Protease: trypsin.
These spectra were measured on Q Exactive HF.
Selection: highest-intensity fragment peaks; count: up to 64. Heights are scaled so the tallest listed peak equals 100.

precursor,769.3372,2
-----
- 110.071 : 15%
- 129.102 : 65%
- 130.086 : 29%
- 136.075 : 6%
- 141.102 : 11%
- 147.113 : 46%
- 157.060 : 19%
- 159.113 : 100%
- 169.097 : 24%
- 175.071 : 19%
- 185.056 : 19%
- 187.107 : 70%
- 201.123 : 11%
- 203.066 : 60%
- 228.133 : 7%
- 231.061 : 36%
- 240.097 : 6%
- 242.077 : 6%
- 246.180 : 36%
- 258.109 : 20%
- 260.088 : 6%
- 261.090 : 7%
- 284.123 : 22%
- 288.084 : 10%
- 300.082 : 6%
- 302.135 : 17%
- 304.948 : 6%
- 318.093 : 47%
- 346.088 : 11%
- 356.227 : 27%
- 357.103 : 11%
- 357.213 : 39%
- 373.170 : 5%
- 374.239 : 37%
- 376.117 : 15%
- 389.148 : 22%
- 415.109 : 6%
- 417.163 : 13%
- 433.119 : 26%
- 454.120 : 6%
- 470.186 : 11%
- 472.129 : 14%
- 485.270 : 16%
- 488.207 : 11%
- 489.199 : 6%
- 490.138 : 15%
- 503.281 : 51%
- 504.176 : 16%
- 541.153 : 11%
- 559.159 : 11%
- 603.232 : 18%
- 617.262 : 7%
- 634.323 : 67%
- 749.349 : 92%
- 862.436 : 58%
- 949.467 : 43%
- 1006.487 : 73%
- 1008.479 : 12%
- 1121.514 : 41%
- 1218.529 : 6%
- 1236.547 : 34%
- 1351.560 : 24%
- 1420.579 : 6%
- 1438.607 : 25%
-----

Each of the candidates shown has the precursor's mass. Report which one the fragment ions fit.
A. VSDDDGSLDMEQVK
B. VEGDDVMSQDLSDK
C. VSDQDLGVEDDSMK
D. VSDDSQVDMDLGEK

Select A (VSDDDGSLDMEQVK).

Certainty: very high
Identified fragments: a2 (159.113); y6 (749.349); y9 (1006.487); b2 (187.107); y5 (634.323); y1-18 (129.102); int. SD (203.066); y7 (862.436); y4 (503.281); int. SDD (318.093); y1 (147.113); y8 (949.467); y10 (1121.514); y3-17 (357.213); y3 (374.239); int. DD (231.061); y2 (246.180); y11 (1236.547); y1-17 (130.086); y3-18 (356.227); int. SDDD (433.119); y13 (1438.607); y12 (1351.560); b2-18 (169.097); int. MEQ (389.148); b3-18 (284.123); int. EQ (258.109); int. SD-18 (185.056); int. SD-28 (175.071); b3 (302.135); int. DMEQ (504.176); y4-18 (485.270); int. DME (376.117); b4 (417.163); int. DDD (346.088); int. SL (201.123); int. DDG (288.084); int. ME (261.090); int. QV (228.133); y11-18 (1218.529); int. DGS-18 (242.077); int. EQ-18 (240.097); int. LDME (489.199); int. SDD-18 (300.082); y13-18 (1420.579); int. DGS (260.088); int. DGSL (373.170)